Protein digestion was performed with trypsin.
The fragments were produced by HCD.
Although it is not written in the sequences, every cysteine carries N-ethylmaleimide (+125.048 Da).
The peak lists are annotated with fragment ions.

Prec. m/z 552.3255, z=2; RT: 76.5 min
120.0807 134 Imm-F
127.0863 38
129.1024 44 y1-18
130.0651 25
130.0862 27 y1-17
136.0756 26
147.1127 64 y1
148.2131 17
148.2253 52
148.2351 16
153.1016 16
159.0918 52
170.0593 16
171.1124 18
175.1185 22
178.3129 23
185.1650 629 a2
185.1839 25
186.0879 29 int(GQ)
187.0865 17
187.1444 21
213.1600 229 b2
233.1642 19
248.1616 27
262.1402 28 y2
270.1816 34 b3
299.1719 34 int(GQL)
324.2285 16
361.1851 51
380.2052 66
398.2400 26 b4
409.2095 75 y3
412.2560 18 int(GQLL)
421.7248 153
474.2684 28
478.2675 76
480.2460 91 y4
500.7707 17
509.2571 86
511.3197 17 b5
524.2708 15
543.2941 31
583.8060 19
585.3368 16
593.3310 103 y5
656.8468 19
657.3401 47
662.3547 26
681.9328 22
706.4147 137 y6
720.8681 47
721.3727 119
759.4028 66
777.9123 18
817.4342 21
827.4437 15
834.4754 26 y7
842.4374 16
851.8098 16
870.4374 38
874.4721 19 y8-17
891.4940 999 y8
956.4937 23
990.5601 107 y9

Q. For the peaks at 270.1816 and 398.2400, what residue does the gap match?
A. Gap: 128.0584 | Match: glutamine (Q) | Residue mass: 128.0586

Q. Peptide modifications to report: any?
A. None to report.

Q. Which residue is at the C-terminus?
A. Lysine (K).

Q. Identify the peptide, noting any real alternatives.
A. LVGQLLAFDK, probability 0.99

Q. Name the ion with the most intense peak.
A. The ion y8 gives the peak at m/z 891.4940; it corresponds to the last 8 residues (GQLLAFDK), charge 1+.

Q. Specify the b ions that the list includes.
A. b2, b3, b4 and b5.